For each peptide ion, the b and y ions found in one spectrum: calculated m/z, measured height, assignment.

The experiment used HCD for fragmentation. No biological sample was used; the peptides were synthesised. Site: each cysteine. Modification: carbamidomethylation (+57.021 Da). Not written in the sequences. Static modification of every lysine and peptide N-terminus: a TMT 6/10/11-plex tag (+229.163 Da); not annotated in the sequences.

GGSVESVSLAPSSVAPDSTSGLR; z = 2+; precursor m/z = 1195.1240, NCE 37
picco 175.119: 20 "y1"
picco 287.192: 11 "b1"
picco 288.203: 2 "y2"
picco 344.213: 10 "b2"
picco 345.224: 6 "y3"
picco 431.245: 36 "b3"
picco 432.257: 9 "y4"
picco 530.314: 28 "b4"
picco 533.304: 5 "y5"
picco 620.336: 100 "y6"
picco 659.356: 56 "b5"
picco 735.363: 3 "y7"
picco 746.388: 54 "b6"
picco 832.416: 23 "y8"
picco 845.457: 34 "b7"
picco 903.453: 17 "y9"
picco 932.489: 46 "b8"
picco 1002.521: 5 "y10"
picco 1045.573: 29 "b9"
picco 1089.553: 5 "y11"
picco 1116.610: 46 "b10"
picco 1176.585: 4 "y12"
picco 1273.638: 48 "y13"
picco 1300.695: 2 "b12"
picco 1344.675: 20 "y14"
picco 1387.727: 2 "b13"
picco 1457.759: 6 "y15"
picco 1486.795: 3 "b14"
picco 1544.792: 13 "y16"
picco 1557.832: 3 "b15"
picco 1643.860: 3 "y17"
picco 1730.892: 4 "y18"
picco 1859.935: 1 "y19"

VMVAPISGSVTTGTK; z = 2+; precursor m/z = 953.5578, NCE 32
picco 329.239: 45 "b1"
picco 376.276: 24 "y1"
picco 460.279: 59 "b2"
picco 477.323: 7 "y2"
picco 534.345: 19 "y3"
picco 559.348: 77 "b3"
picco 630.385: 100 "b4"
picco 635.393: 16 "y4"
picco 638.869: 5 "y11^2+"
picco 674.388: 2 "y12^2+"
picco 727.437: 4 "b5"
picco 736.440: 22 "y5"
picco 835.509: 6 "y6"
picco 840.521: 11 "b6"
picco 922.541: 12 "y7"
picco 927.553: 7 "b7"
picco 979.562: 13 "y8"
picco 984.575: 2 "b8"
picco 1066.594: 20 "y9"
picco 1071.607: 5 "b9"
picco 1170.675: 4 "b10"
picco 1179.678: 4 "y10"
picco 1271.723: 3 "b11"
picco 1276.731: 70 "y11"
picco 1347.768: 31 "y12"
picco 1372.771: 2 "b12"
picco 1429.792: 2 "b13"
picco 1446.837: 11 "y13"
picco 1530.840: 2 "b14"
picco 1577.877: 12 "y14"

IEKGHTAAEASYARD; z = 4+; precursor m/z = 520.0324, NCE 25
picco 306.143: 5 "y5^2+"
picco 361.183: 11 "y3"
picco 375.566: 57 "b6^3+"
picco 399.245: 45 "b7^3+"
picco 422.924: 65 "b8^3+"
picco 465.938: 100 "b9^3+"
picco 489.617: 58 "b10^3+"
picco 512.321: 32 "b5^2+"
picco 518.628: 20 "b11^3+"
picco 524.246: 27 "y4"
picco 527.744: 7 "y10^2+"
picco 562.845: 7 "b6^2+"
picco 598.364: 16 "b7^2+"
picco 611.278: 43 "y5"
picco 633.882: 20 "b8^2+"
picco 682.315: 46 "y6"
picco 698.403: 16 "b9^2+"
picco 733.922: 7 "b10^2+"
picco 811.358: 24 "y7"
picco 882.395: 41 "y8"
picco 953.432: 14 "y9"

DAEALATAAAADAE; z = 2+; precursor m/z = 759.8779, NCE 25
picco 148.060: 24 "y1"
picco 219.098: 47 "y2"
picco 334.124: 18 "y3"
picco 405.162: 29 "y4"
picco 476.199: 29 "y5"
picco 545.277: 12 "b3"
picco 547.236: 24 "y6"
picco 616.314: 18 "b4"
picco 719.321: 6 "y8"
picco 729.398: 65 "b5"
picco 800.435: 100 "b6"
picco 901.483: 47 "b7"
picco 972.520: 47 "b8"
picco 1043.557: 65 "b9"
picco 1114.594: 35 "b10"
picco 1185.631: 18 "b11"
picco 1300.658: 12 "b12"

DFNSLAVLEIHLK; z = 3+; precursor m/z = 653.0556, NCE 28
picco 313.713: 77 "y3^2+"
picco 370.255: 47 "y4^2+"
picco 376.276: 79 "y1"
picco 434.776: 12 "y5^2+"
picco 489.360: 93 "y2"
picco 491.318: 21 "y6^2+"
picco 540.853: 7 "y7^2+"
picco 606.308: 6 "b3"
picco 626.419: 100 "y3"
picco 693.341: 7 "b4"
picco 734.904: 55 "b11^2+"
picco 739.503: 38 "y4"
picco 791.446: 29 "b12^2+"
picco 806.425: 10 "b5"
picco 868.545: 24 "y5"
picco 877.462: 43 "b6"
picco 976.530: 42 "b7"
picco 981.629: 14 "y6"
picco 1089.614: 12 "b8"
picco 1218.657: 33 "b9"
picco 1331.741: 21 "b10"

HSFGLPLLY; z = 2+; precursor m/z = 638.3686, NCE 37
picco 182.081: 5 "y1"
picco 295.165: 8 "y2"
picco 329.679: 14 "b4^2+"
picco 367.229: 7 "b1"
picco 386.221: 20 "b5^2+"
picco 434.748: 22 "b6^2+"
picco 454.261: 5 "b2"
picco 491.290: 1 "b7^2+"
picco 505.302: 2 "y4"
picco 601.330: 6 "b3"
picco 658.351: 48 "b4"
picco 771.435: 100 "b5"
picco 868.488: 5 "b6"
picco 981.572: 16 "b7"

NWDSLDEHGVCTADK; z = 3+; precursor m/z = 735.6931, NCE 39
picco 344.213: 25 "b1"
picco 376.276: 86 "y1"
picco 491.303: 28 "y2"
picco 530.292: 11 "b2"
picco 558.787: 9 "y8^2+"
picco 562.340: 38 "y3"
picco 613.786: 30 "b8^2+"
picco 642.296: 51 "b9^2+"
picco 645.319: 60 "b3"
picco 663.387: 34 "y4"
picco 691.831: 8 "b10^2+"
picco 732.351: 33 "b4"
picco 771.846: 2 "b11^2+"
picco 823.418: 51 "y5"
picco 845.435: 17 "b5"
picco 922.487: 17 "y6"
picco 960.462: 100 "b6"
picco 979.508: 50 "y7"
picco 1089.505: 74 "b7"
picco 1116.567: 4 "y8"

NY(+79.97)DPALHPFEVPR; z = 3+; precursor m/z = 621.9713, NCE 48
picco 175.119: 28 "y1"
picco 272.172: 28 "y2"
picco 344.213: 21 "b1"
picco 371.240: 21 "y3"
picco 500.283: 12 "y4"
picco 587.243: 17 "b2"
picco 647.351: 18 "y5"
picco 702.270: 100 "b3"
picco 744.404: 51 "y6"
picco 799.323: 10 "b4"
picco 870.360: 26 "b5"
picco 881.463: 5 "y7"
picco 983.444: 3 "b6"

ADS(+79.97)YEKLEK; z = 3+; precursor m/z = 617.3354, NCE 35
picco 301.207: 24 "b1"
picco 376.276: 60 "y1"
picco 416.234: 100 "b2"
picco 488.334: 63 "y4^2+"
picco 505.318: 34 "y2"
picco 552.855: 21 "y5^2+"
picco 618.402: 31 "y3"
picco 634.387: 70 "y6^2+"
picco 717.886: 18 "y7^2+"
picco 737.865: 4 "b8^2+"
picco 875.339: 5 "b5"

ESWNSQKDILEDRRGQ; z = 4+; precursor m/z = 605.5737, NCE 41
picco 147.076: 4 "y1"
picco 204.098: 3 "y2"
picco 258.654: 100 "y4^2+"
picco 316.167: 44 "y5^2+"
picco 359.213: 31 "b1"
picco 360.199: 10 "y3"
picco 380.688: 2 "y6^2+"
picco 437.230: 5 "y7^2+"
picco 446.245: 43 "b2"
picco 493.773: 77 "y8^2+"
picco 516.300: 18 "y4"
picco 551.286: 3 "y9^2+"
picco 558.643: 3 "y12^3+"
picco 631.327: 5 "y5"
picco 632.324: 32 "b3"
picco 658.683: 4 "y14^3+"
picco 659.861: 9 "b7^2+"
picco 687.365: 3 "b13^3+"
picco 687.694: 10 "y15^3+"
picco 717.375: 95 "b8^2+"
picco 746.367: 26 "b4"
picco 758.406: 3 "b15^3+"
picco 773.917: 11 "b9^2+"
picco 830.459: 5 "b10^2+"
picco 833.399: 9 "b5"
picco 837.460: 3 "y12^2+"
picco 873.454: 3 "y7"
picco 894.482: 3 "y13^2+"
picco 894.980: 8 "b11^2+"
picco 952.494: 11 "b12^2+"
picco 961.458: 7 "b6"